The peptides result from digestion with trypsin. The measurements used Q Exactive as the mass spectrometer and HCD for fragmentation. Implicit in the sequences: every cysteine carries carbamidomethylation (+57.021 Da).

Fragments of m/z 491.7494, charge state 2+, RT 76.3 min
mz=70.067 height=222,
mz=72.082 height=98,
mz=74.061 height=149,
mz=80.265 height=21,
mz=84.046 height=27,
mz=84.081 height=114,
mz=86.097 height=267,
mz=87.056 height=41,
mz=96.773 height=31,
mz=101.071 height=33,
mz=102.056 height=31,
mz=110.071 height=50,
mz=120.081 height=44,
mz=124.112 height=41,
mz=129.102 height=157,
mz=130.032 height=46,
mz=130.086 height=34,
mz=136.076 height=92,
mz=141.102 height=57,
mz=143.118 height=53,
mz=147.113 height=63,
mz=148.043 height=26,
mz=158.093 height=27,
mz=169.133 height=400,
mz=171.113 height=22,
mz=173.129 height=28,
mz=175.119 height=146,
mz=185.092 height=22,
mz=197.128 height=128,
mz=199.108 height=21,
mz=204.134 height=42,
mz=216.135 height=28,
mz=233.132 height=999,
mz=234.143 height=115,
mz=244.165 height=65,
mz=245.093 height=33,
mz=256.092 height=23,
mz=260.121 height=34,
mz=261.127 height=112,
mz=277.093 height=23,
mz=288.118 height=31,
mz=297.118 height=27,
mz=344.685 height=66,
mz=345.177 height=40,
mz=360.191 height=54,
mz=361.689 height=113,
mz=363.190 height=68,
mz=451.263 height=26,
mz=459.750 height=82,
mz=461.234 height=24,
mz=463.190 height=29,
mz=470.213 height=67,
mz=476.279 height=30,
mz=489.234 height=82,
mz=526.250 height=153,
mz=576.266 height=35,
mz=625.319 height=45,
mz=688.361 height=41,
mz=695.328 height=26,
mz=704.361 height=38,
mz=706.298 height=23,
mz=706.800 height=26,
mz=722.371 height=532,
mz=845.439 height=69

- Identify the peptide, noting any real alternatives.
  M(+15.99)LPVYESK
Certainty: almost certain
Could also be: nothing close

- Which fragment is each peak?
  imm. P 70.067
imm. V 72.082
imm. E-H2O 84.046
imm. K-NH3 84.081
imm. L/I 86.097
imm. E 102.056
y1-H2O+ 129.102
y1-NH3+ 130.086
imm. Y 136.076
y1+ 147.113
b2-CH4SO+ 197.128
y2-H2O+ 216.135
a2+ 233.132
y2+ 234.143
b2+ 261.127
y3-H2O+ 345.177
internal-PVY 360.191
y6++ 361.689
y3+ 363.190
prec-CH4SO++ 459.750
internal-PVYE 489.234
y4+ 526.250
internal-PVYES 576.266
y5+ 625.319
y6-H2O+ 704.361
y6+ 722.371

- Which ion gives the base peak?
  mz=233.132; ion=a2+; description=the first 2 residues (ML), charge 1+, minus CO

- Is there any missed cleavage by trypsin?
  No missed sites.

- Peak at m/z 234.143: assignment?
  m/z: 234.143 | Ion: y2+ | Description: the last 2 residues (SK), charge 1+

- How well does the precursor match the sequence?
  The error is +0.1 ppm, given a calculated m/z of 491.7493.